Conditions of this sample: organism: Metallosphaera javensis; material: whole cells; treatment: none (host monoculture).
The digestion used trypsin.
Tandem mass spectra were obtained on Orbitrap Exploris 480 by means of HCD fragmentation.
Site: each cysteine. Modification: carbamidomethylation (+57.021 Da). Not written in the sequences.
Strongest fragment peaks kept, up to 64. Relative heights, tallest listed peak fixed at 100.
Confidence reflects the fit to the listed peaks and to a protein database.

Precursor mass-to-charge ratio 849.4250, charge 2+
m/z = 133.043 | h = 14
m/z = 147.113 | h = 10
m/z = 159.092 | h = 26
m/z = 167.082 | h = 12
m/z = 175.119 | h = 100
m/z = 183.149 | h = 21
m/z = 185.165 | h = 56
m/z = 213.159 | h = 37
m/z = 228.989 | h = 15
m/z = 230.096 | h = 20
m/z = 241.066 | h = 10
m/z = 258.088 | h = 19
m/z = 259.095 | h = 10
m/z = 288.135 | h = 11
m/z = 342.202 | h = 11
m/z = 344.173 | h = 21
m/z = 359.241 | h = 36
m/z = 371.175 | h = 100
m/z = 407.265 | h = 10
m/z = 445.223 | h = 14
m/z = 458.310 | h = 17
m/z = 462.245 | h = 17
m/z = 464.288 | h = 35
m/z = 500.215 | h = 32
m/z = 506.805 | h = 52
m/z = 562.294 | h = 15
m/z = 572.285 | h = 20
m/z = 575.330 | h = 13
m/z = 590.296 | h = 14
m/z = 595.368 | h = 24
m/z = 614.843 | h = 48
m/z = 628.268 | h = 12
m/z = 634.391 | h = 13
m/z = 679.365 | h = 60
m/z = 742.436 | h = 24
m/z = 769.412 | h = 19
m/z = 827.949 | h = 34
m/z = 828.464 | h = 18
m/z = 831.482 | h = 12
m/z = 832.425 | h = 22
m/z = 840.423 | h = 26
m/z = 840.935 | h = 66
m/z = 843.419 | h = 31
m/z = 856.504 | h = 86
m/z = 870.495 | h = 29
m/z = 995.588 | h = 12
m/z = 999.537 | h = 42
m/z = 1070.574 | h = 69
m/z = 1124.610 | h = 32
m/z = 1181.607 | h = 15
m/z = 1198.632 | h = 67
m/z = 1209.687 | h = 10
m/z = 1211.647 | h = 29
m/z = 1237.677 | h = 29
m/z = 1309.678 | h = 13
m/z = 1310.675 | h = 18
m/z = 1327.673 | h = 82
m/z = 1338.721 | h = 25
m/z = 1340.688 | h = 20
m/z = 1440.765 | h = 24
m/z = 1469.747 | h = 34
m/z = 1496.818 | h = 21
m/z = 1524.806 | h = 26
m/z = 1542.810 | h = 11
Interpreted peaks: 175.12 = y1, 359.24 = y3, 458.31 = y4, 595.37 = y5, 742.44 = y6, 870.50 = y7, 999.54 = y8, 1070.57 = y9, 1198.63 = y10, 1327.67 = y11, 1440.77 = y12, 769.41 = y13(2+), 258.09 = b2, 371.18 = b3, 500.22 = b4, 1181.61 = y10-NH3, 133.04 = a1, 230.10 = a2, 840.42 = parent-H2O(2+)
First choice: CPIEQAEQFHVALR (0.99)
Chemical formula: C74H116N22O22S
Share of listed intensity explained: 41%
Bonds covered: 12 of 13
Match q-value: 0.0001
Measured neutral mass: 1696.835 Da
Stretches of unproven order: A12-L13